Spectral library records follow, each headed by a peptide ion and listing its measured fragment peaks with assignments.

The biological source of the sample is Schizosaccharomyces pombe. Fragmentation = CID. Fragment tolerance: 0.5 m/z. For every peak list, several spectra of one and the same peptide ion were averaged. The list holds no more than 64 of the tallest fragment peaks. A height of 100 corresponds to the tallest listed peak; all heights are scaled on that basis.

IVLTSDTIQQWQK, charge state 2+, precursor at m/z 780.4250
427.4[9.2] [b4],
461.4[53.6] [y3],
571.4[12.8],
572.3[15.7] [y4-NH3],
589.3[65.5] [y4],
590.4[11.8] [y4 iso1],
617.9[11.1] [y10²⁺],
629.2[11.0] [b6],
656.6[17.9],
665.3[35.7],
666.0[28.3],
674.4[58.0] [y11²⁺],
675.0[21.5],
678.3[9.8],
699.3[13.9] [y5-H2O],
700.3[21.8] [y5-NH3],
706.7[9.3],
712.4[14.8] [b7-H2O],
714.7[13.3],
717.4[100.0] [y5],
718.4[18.3] [y5 iso1],
725.6[10.1],
726.7[13.0],
727.5[15.4],
730.3[19.0] [b7],
744.7[27.6],
745.6[22.7],
746.2[12.0],
747.4[10.6],
749.2[13.6],
750.3[9.8],
751.4[9.5],
752.5[9.4],
753.4[17.5],
759.5[10.8],
762.3[95.3],
770.7[37.5],
771.6[55.5] [prec-H2O²⁺],
807.4[13.7],
825.5[39.9] [b8-H2O],
830.4[28.3] [y6],
843.4[45.0] [b8],
844.5[12.8] [b8 iso1],
931.5[34.2] [y7],
953.4[20.6] [b9-H2O],
971.6[34.9] [b9],
988.2[11.8],
1046.6[34.5] [y8],
1047.6[10.8] [y8 iso1],
1081.5[15.6] [b10-H2O],
1082.6[12.9],
1099.5[47.6] [b10],
1100.4[13.1] [b10 iso1],
1133.5[53.7] [y9],
1134.5[16.2] [y9 iso1],
1217.7[10.5],
1234.5[45.5] [y10],
1235.6[18.1] [y10 iso1],
1267.6[10.6] [b11-H2O],
1285.6[21.5] [b11],
1347.7[24.7] [y11],
1395.6[11.7] [b12-H2O],
1413.7[46.1] [b12],
1414.7[17.0] [b12 iso1]
Est. probability: 99%

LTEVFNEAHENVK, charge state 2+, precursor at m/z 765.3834
326.2[10.4] [b3-H2O],
344.3[8.1] [b3],
360.2[9.7] [y3],
443.2[8.3] [b4],
471.3[13.6] [y4-H2O],
489.3[22.3] [y4],
544.3[12.9] [y9²⁺],
545.0[7.0],
572.3[8.3] [b5-H2O],
582.3[9.8],
594.0[27.5] [y10²⁺],
626.4[38.1] [y5],
627.4[11.1] [y5 iso1],
641.1[7.2],
643.0[8.0] [b11²⁺],
649.6[25.0],
650.5[8.7],
658.5[45.1] [y11²⁺],
659.7[11.0],
692.0[8.3],
697.4[43.7] [y6],
698.4[12.7] [y6 iso1],
699.9[7.5] [y12-H2O²⁺],
702.2[7.5],
705.5[6.8],
709.0[27.4] [y12²⁺],
710.2[7.2],
713.9[15.7],
730.3[21.7],
733.7[9.6],
734.6[6.9],
738.8[12.3],
739.9[7.0],
743.2[15.1],
744.0[7.1],
747.2[48.2],
748.1[35.4],
757.1[41.3],
808.4[8.2] [y7-H2O],
826.4[23.8] [y7],
827.4[9.7] [y7 iso1],
887.3[7.0] [b8-NH3],
904.5[7.0] [b8],
923.4[10.2] [y8-NH3],
940.4[66.0] [y8],
941.4[30.3] [y8 iso1],
1040.7[6.8],
1041.5[24.7] [b9],
1042.5[11.5] [b9 iso1],
1069.5[6.8] [y9-H2O],
1070.4[13.8],
1087.5[100.0] [y9],
1088.5[42.0] [y9 iso1],
1169.4[7.1],
1170.4[19.3] [b10],
1171.3[9.9] [b10 iso1],
1186.6[22.1] [y10],
1187.5[11.2] [y10 iso1],
1284.6[13.3] [b11],
1285.5[6.9] [b11 iso1],
1315.6[11.2] [y11],
1316.5[7.7] [y11 iso1],
1383.6[30.6] [b12],
1384.6[18.6] [b12 iso1]
Est. probability: 99%

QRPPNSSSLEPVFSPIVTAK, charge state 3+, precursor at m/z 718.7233
475.3[6.5],
484.6[15.5],
529.9[89.6] [y10²⁺],
530.9[16.8],
535.1[6.1],
540.1[29.2],
548.9[100.0] [b10²⁺],
549.9[10.6],
588.5[6.9],
594.6[5.6] [y11²⁺],
597.3[5.7] [b11²⁺],
618.5[6.2],
625.2[17.2],
628.4[15.4] [y6],
629.5[9.0],
634.5[6.0],
638.5[9.0],
646.8[16.9] [b12²⁺],
647.4[11.2],
648.6[5.7],
652.5[9.1],
660.7[5.1],
665.7[9.6],
668.6[9.9],
677.1[11.9],
678.4[6.2],
682.1[5.5],
682.9[10.6],
683.4[30.6],
684.5[11.6],
687.4[10.3],
692.3[11.7],
696.7[5.2],
697.7[8.9],
698.5[6.7],
700.5[19.5],
701.4[17.1],
702.7[10.2],
704.2[6.1],
706.3[14.5],
707.3[14.0],
708.7[10.5],
709.6[31.2],
710.0[25.3],
764.2[8.5] [b14²⁺],
764.6[9.0],
812.3[6.6] [b15²⁺],
837.4[5.8] [b8-NH3],
845.4[6.0] [y8-NH3],
854.5[5.3] [b8],
862.6[34.4] [y8],
863.5[10.1] [y8 iso1],
873.4[9.8],
918.4[5.9] [b17²⁺],
935.7[12.4] [y18²⁺],
961.6[5.4] [y9],
967.5[6.7] [b9],
968.8[8.3],
1058.6[75.9] [y10],
1059.6[35.9] [y10 iso1],
1079.6[6.8],
1096.5[51.2] [b10],
1097.5[23.7] [b10 iso1],
1187.6[5.5] [y11]
Est. probability: 99%

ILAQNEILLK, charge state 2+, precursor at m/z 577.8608
199.2[8.5] [a2],
227.2[11.3] [b2],
298.3[3.8] [b3],
373.4[8.8] [y3],
412.8[4.3],
457.0[4.2],
464.9[19.1] [y8²⁺],
486.3[7.6] [y4],
516.5[8.2],
521.4[15.3] [y9²⁺],
523.6[4.2],
525.1[17.4],
529.8[6.5],
532.2[4.9],
533.2[4.9],
535.6[4.9],
536.6[3.8],
538.0[4.6],
539.3[4.1],
540.2[4.7] [b5],
541.7[8.6],
542.5[54.5],
545.6[3.9],
546.7[7.0],
549.5[3.8],
551.5[20.0],
552.6[6.1],
555.3[7.3],
556.3[17.0],
557.5[9.1],
559.4[34.1],
560.4[15.5],
561.3[3.8],
563.0[11.0],
565.6[20.1],
566.4[7.6],
568.5[75.8] [prec-H2O²⁺],
569.4[26.9],
609.8[3.7],
615.5[4.4] [y5],
660.2[4.0],
667.9[5.0],
684.5[4.0],
691.4[4.0],
694.4[3.9],
712.6[4.5],
715.7[3.8],
727.3[4.4],
729.5[17.4] [y6],
741.0[4.5],
744.1[3.9],
759.7[5.3],
765.6[4.6],
783.5[5.9],
857.5[20.9] [y7],
858.9[3.8],
878.4[5.1],
895.6[5.3] [b8],
910.8[4.3],
928.5[100.0] [y8],
929.5[33.4] [y8 iso1],
1008.7[8.8] [b9],
1009.6[3.8] [b9 iso1],
1041.4[6.0]
Est. probability: 99%